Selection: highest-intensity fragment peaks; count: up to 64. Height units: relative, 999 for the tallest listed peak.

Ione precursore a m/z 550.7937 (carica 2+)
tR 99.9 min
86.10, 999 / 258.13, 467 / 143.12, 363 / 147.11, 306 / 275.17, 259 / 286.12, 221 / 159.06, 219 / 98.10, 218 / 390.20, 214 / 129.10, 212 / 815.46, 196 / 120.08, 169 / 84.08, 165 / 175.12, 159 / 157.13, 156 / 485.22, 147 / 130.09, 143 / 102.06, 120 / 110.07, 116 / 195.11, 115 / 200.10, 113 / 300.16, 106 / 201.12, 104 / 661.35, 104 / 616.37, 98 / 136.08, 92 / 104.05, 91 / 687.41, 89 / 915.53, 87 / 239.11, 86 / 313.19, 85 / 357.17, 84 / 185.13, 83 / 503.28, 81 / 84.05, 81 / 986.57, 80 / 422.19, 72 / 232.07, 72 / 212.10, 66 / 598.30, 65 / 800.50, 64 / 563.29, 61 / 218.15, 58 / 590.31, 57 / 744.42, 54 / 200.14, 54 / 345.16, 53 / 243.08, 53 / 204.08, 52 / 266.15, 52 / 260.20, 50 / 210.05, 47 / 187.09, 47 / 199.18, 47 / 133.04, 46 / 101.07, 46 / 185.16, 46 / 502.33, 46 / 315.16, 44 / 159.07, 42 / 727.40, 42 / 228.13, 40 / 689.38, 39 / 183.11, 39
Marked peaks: 147.11 = y1 +K, 218.15 = y2 +A, 275.17 = y3 +G, 390.20 = y4 +D, 503.28 = y5 +I, 616.37 = y6 +L, 744.42 = y7 +Q, 815.46 = y8 +A, 286.12 = b2 +[+26.0157]-VC[+57.0215], 485.22 = b4 +AQ, 598.30 = b5 +L, 129.10 = y1-H2O, 130.09 = y1-NH3, 200.14 = y2-H2O, 201.12 = y2-NH3, 727.40 = y7-NH3, 98.10 = a1, 258.13 = a2, 200.10 = int(AQ), 204.08 = int(C[+57.0215]A-CO), 232.07 = int(C[+57.0215]A), 313.19 = int(AQL), 84.05 = Q-NH3 immonium, 84.08 = K-NH3 immonium, 86.10 = L/I immonium, 101.07 = Q immonium, 133.04 = C(cam) immonium
What it could be: {"[+26.0157]-VC[+57.0215]AQLIDGAK": 0.90}
Modifications: an acetaldehyde adduct on the N-terminus and carbamidomethylation on C2
Backbone bonds with an ion: 8 of 9
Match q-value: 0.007
Species: Caenorhabditis elegans
Order not shown by the fragments: V1-C2

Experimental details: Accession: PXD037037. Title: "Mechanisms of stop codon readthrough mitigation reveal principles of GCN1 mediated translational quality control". Organisms in this study: Caenorhabditis elegans and Homo sapiens. Proteolytic enzyme: trypsin. MS2 spectra: HCD, acquired on Q Exactive HF.